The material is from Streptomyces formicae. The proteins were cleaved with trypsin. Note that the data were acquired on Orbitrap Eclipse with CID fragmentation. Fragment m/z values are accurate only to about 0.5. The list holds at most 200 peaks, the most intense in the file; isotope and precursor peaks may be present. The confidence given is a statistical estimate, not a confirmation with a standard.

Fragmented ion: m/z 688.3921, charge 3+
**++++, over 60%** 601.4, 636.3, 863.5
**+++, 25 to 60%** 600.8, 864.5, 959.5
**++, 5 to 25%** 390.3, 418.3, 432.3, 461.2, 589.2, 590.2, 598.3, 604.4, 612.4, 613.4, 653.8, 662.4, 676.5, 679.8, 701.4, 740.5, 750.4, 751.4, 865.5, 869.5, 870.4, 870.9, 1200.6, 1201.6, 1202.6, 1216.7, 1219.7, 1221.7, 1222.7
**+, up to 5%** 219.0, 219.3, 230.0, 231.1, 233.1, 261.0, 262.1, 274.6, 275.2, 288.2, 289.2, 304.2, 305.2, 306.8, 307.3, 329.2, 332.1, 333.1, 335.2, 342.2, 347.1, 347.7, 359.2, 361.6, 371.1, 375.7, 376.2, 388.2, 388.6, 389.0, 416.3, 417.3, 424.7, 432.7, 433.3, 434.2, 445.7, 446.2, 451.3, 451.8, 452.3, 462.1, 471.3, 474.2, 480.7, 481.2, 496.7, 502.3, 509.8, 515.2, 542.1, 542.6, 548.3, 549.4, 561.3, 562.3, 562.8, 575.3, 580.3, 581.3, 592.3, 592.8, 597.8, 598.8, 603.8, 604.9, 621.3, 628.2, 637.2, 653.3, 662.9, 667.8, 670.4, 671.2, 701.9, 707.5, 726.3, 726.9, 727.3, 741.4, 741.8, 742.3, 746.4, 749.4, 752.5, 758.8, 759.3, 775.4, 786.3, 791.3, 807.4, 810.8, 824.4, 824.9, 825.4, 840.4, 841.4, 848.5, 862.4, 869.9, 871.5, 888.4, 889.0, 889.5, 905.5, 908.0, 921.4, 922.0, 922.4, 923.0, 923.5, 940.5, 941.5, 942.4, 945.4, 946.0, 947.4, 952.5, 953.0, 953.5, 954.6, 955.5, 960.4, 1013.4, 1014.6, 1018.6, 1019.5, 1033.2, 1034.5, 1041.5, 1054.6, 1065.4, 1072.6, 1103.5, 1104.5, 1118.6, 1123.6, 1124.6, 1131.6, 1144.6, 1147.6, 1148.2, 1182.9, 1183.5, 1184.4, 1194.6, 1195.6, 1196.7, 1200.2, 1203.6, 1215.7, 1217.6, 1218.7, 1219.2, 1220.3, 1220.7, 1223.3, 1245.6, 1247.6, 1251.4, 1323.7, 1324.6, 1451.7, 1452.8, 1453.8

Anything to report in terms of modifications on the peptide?
Yes, a TMTpro tag on the N-terminus.

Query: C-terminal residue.
Arginine, R.

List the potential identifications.
[TMTpro]-QFLGIPYAEQPVGALR
Estimated probability: 99%
Next best: none close

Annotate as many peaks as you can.
y(4) (416.3), b(2) (580.3), b(2) 13C (581.3), b(8)-H2O^2+ or b(8)-NH3^2+ (589.2), b(8)^2+ (597.8), y(11)^2+ (600.8), y(6) (612.4), y(6) 13C (613.4), b(9)-H2O^2+ (653.3), b(9)^2+ (662.4), b(3)-NH3 (676.5), y(7) (740.5), b(4) (750.4), b(4) 13C (751.4), b(5) (863.5), b(5) 13C (864.5), y(8) (869.5), y(9)-NH3 (923.5), y(9) (940.5), y(11) (1200.6)

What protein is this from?
Carboxylic ester hydrolase (KY5_1019c, A0A291Q3G6), residues 63 to 78.